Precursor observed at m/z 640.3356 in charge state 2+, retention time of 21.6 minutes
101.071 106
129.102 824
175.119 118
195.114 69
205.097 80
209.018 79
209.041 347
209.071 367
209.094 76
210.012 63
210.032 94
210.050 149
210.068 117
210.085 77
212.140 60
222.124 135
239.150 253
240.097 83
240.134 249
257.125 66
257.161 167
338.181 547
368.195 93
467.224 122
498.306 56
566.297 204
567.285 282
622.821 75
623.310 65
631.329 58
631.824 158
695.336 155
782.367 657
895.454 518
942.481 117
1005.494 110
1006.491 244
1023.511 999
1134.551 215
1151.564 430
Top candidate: KQQLSEVEYR
Estimated confidence: 0.99
Other contenders: none
Chemical formula: C55H90N16O19
Calculated mass: 1278.6568 Da
Mass error: -0.1 ppm
Intensity explained: 68%
Protein: Cysteine proteinase 7 (cprG, Q94504)
Protein positions: 18-27
Species: Dictyostelium discoideum
Peptide ends: one end was not made by the enzyme
Order taken from the database: none
Interpreted peaks: 175.12 (y1); 338.18 (y2); 467.22 (y3); 566.30 (y4); 695.34 (y5); 782.37 (y6); 895.45 (y7); 1023.51 (y8); 1151.56 (y9); 257.16 (b2); 498.31 (b4); 942.48 (b8); 1005.49 (y8-H2O); 1006.49 (y8-NH3); 1134.55 (y9-NH3); 567.29 (y9-H2O++); 239.15 (b2-H2O); 240.13 (b2-NH3); 368.20 (b3-NH3); 631.33 (prec-H2O++); 631.82 (prec-NH3++); 257.13 (internal QQ); 101.07 (Q immonium)

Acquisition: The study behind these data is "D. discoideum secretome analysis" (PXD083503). The sample analysed here came from Dictyostelium discoideum. The study asks which proteins starved Dictyostelium discoideum amoebae secrete, to list candidate bacteriolytic effectors acting against Pseudomonas aeruginosa. Secreted proteins from a cell-free supernatant of starved cells were identified by LC-MS/MS in a single run. Cells starved 6 h at 50 million cells/mL in phosphate buffer-sorbitol with CaCl2; supernatant cleared by successive centrifugations and 0.22 µm filtration; proteins identified by ESI-LC-MS/MS on a Q Exactive. Enzyme: trypsin. The instrument was Q Exactive.